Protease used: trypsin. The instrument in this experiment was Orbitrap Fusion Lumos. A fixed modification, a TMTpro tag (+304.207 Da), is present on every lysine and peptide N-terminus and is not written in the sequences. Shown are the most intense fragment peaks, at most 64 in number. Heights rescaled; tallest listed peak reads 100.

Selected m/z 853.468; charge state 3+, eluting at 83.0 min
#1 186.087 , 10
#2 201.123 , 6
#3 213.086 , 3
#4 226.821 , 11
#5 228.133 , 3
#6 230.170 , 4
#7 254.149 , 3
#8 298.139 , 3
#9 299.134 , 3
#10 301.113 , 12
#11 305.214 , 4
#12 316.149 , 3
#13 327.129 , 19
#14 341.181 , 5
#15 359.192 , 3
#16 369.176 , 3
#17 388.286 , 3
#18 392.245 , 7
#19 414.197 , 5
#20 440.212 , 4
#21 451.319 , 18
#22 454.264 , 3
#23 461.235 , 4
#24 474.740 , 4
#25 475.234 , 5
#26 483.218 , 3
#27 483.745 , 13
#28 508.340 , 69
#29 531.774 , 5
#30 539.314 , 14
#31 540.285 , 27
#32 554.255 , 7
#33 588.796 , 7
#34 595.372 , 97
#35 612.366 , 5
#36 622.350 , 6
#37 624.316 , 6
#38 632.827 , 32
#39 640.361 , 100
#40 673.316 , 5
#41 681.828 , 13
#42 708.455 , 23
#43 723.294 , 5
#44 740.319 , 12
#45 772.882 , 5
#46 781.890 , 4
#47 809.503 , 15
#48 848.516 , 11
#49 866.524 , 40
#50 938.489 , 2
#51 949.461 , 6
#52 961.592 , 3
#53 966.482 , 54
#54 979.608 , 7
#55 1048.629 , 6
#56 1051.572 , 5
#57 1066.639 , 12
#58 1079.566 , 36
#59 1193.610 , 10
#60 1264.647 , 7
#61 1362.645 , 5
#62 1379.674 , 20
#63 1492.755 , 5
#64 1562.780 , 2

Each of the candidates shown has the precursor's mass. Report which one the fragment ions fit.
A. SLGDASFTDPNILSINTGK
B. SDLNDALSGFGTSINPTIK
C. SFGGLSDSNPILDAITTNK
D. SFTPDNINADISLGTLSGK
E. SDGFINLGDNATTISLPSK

D, which is SFTPDNINADISLGTLSGK. Ion matches (b and y): 3 for A, 2 for B, 3 for C, 17 for D and 4 for E.

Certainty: very high
What each peak is: 186.087 int NA | 201.123 int IS | 213.086 int PD | 228.133 int NI | 298.139 int DIS-H2O | 301.113 int NAD | 305.214 intact tag | 316.149 int DIS | 327.129 int PDN | 359.192 int SLGT | 392.245 b1 | 414.197 int INAD | 440.212 int PDNI | 451.319 y1 | 508.340 y2 | 539.314 b2 | 554.255 int PDNIN | 595.372 y3 | 612.366 a3 | 622.350 b3-H2O | 640.361 b3 | 708.455 y4 | 809.503 y5 | 848.516 y6-H2O | 866.524 y6 | 938.489 a6 | 949.461 b6-NH3 | 961.592 y7-H2O | 966.482 b6 | 979.608 y7 | 1048.629 y8-H2O | 1051.572 a7 | 1066.639 y8 | 1079.566 b7 | 1193.610 b8 | 1264.647 b9 | 1362.645 b10-NH3 | 1379.674 b10 | 1492.755 b11